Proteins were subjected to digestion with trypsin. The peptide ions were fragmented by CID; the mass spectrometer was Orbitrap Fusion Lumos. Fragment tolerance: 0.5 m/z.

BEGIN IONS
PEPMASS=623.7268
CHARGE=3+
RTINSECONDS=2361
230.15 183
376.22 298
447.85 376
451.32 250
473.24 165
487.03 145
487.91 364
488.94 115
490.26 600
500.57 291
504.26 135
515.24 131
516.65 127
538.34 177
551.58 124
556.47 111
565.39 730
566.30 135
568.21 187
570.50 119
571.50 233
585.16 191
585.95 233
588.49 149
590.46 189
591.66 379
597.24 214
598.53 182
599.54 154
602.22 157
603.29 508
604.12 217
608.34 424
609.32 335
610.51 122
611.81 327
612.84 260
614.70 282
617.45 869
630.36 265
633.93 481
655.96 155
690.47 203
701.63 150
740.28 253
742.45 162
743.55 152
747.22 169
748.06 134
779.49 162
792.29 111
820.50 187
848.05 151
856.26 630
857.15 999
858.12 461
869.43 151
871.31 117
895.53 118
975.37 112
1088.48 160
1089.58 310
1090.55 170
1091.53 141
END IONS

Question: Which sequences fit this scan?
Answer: [+229.1629]-GVSK[+229.1629]AVEHINK[+229.1629]
Chance of being right: 99%

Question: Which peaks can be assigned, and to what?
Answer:
376.22 y(1)
490.26 y(2)
603.29 y(3)
740.28 y(4)
869.43 y(5)
742.45 y(9) 2+
792.29 y(10) 2+
473.24 b(3)
451.32 b(5) 2+
565.39 b(7) 2+
633.93 b(8) 2+
556.47 b(7)-H2O 2+
604.12 y(3) isotope

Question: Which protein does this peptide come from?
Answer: Alpha-enolase (ENO1, P06733), residues 61 to 71.

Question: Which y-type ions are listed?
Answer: y1, y2, y3, y4, y5, y9 and y10.

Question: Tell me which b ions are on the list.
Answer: b3, b5, b7 and b8.